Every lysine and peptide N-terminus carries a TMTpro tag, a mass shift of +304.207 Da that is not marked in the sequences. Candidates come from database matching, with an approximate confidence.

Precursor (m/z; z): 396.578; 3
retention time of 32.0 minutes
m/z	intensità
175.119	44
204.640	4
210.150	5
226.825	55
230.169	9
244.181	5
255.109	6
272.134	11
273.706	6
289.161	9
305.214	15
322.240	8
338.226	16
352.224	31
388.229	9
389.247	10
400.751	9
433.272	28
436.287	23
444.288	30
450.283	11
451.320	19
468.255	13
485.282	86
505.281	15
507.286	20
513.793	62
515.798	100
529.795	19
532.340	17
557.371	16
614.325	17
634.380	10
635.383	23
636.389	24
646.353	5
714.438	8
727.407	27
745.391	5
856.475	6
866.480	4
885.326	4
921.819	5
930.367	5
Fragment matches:
175.119: y1 +R
289.161: y2 +N
388.229: y3 +V
485.282: y4 +P
614.325: y5 +E
727.407: y6 +I
352.224: b3 2+ +RIE
400.751: b4 2+ +P
450.283: b5 2+ +V
272.134: y2-NH3
468.255: y4-NH3
557.371: b2-NH3
305.214: tag ion
Candidate sequences: {"RIEPVNR": 0.99}
PTMs: only the fixed ones; Chemical formula: C45[13C]7H91N15[15N]2O14; Monoisotopic mass: 1186.7107 Da; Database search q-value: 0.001; Protein: DUF455 domain-containing protein (Bd1965, Q6MLP2); Species: Bdellovibrio bacteriovorus; Stretches of unproven order: none

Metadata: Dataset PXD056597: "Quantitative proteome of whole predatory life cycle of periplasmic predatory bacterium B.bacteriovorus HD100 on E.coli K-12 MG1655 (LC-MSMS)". The sample is from Bdellovibrio bacteriovorus HD100. Sample conditions: strain: HD100 and K-12 MG1655; material: cell pellet; genotype: wild type; medium: Ca/HEPES buffer. Digested with trypsin. Instrument for these spectra: Orbitrap Fusion Lumos.